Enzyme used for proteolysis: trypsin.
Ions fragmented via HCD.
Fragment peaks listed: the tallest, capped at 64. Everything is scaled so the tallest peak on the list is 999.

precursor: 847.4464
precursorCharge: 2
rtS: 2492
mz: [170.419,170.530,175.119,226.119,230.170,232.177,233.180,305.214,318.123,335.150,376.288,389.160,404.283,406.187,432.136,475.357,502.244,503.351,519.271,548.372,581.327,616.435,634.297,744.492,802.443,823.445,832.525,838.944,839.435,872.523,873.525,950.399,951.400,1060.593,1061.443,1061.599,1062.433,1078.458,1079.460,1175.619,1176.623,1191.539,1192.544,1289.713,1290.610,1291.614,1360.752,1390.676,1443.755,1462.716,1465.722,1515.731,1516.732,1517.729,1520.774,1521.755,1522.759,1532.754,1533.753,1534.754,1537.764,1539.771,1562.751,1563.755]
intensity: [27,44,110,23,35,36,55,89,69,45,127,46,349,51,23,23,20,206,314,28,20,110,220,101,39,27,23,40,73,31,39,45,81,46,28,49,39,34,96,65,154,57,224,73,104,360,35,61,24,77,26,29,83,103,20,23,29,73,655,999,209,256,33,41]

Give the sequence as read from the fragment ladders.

The 2+ precursor at m/z 847.4464 corresponds to a neutral mass of 1692.878 Da.

y ladder, read from the C-terminal end, beginning with water plus a proton (19.018):
y1 175.119: +156.101 = R
y2 335.150: +160.031 = C(+57.02)
y3 406.187: +71.037 = A
y4 519.271: +113.084 = L/I
y5 634.297: +115.026 = D
y? 950.399: +316.102 = a stretch that the mass alone does not identify
y? 1078.458: +128.059 = Q
y? 1191.539: +113.081 = L/I
y? 1290.610: +99.071 = V
What is left from the last y ion to MH+: 403.28 = V with the terminal +304.21

The b series is read from the N-terminus and starts from a proton (1.007):
b1 404.283: +403.276 = V with the terminal +304.21
b2 503.351: +99.068 = V
b3 616.435: +113.084 = L/I
b4 744.492: +128.057 = Q
b? 1060.593: +316.101 = a stretch that the mass alone does not identify
b? 1175.619: +115.026 = D

Combined: [TMTpro]-VVLQ<gap 316.101>DLAC[Carbamidomethyl]R. These steps give only the mass of each gap. Any L could be I.

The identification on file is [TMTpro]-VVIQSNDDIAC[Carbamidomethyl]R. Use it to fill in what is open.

316.101 Da is SND, whose residues add up to 316.102.
The whole peptide comes to 1692.879 Da, against 1692.878 measured.

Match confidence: very strong
Peak annotations: 175.119 [y1]; 335.150 [y2]; 406.187 [y3]; 519.271 [y4]; 634.297 [y5]; 950.399 [y8]; 1078.458 [y9]; 1191.539 [y10]; 1290.610 [y11]; 404.283 [b1]; 503.351 [b2]; 616.435 [b3]; 744.492 [b4]; 1060.593 [b7]; 1175.619 [b8]; 318.123 [y2-NH3]; 389.160 [y3-NH3]; 502.244 [y4-NH3]; 376.288 [a1]; 475.357 [a2]; 432.136 [int SNDD]; 305.214 [cleaved tag]; 1061.599 [b7 isotope]